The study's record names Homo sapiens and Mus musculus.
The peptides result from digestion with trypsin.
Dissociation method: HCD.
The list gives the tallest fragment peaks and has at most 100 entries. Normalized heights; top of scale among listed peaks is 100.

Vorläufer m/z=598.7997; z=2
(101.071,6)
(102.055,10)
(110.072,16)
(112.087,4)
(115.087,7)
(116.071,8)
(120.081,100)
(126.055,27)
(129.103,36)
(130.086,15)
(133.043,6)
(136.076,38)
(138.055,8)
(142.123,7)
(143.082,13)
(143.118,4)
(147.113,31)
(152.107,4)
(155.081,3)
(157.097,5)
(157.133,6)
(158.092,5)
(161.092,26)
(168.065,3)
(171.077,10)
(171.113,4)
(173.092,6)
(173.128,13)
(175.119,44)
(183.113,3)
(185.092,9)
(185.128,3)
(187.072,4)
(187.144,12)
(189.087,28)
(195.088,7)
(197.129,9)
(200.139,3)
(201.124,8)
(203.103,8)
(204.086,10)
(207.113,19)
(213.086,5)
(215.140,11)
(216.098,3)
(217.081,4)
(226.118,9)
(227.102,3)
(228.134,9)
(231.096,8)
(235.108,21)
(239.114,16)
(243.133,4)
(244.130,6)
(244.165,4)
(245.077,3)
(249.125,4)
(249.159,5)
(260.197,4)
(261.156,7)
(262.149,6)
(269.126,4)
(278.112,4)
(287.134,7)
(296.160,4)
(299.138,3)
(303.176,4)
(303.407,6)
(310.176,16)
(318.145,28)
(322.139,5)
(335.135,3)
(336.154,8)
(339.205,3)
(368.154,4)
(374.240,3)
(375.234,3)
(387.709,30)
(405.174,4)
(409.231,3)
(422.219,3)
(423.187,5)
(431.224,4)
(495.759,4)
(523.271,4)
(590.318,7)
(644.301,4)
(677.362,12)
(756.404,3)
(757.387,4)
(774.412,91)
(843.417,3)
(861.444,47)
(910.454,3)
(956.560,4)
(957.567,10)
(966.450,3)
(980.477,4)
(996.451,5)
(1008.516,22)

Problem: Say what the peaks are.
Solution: 175.12 [y1+ +R]; 262.15 [y2+ +S]; 375.23 [y3+ +L]; 590.32 [y5+ +SQ]; 677.36 [y6+ +S]; 774.41 [y7+ +P]; 387.71 [y7++]; 861.44 [y8+ +S]; 431.22 [y8++]; 1008.52 [y9+ +F]; 189.09 [b2+ +TS]; 336.15 [b3+ +F]; 423.19 [b4+ +S]; 158.09 [y1-NH3+]; 756.40 [y7-H2O+]; 757.39 [y7-NH3+]; 843.42 [y8-H2O+]; 422.22 [y8-H2O++]; 495.76 [y9-H2O++]; 171.08 [b2-H2O+]; 318.15 [b3-H2O+]; 405.17 [b4-H2O+]; 161.09 [a2+]; 157.10 [int(SP-CO)]; 173.13 [int(LS-CO)]; 183.11 [int(LS-H2O)]; 185.09 [int(SP)]; 201.12 [int(LS)]; 207.11 [int(SF-CO)]; 216.10 [int(SQ)]; 235.11 [int(SF)]; 322.14 [int(SFS)]; 101.07 [imm(Q)]; 112.09 [imm(R-NH3)]; 120.08 [imm(F)]

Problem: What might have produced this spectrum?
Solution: TSFSPSSQLSR - 0.99

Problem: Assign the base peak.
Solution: m/z 120.081 is assigned as imm(F), that is, the immonium ion of phenylalanine.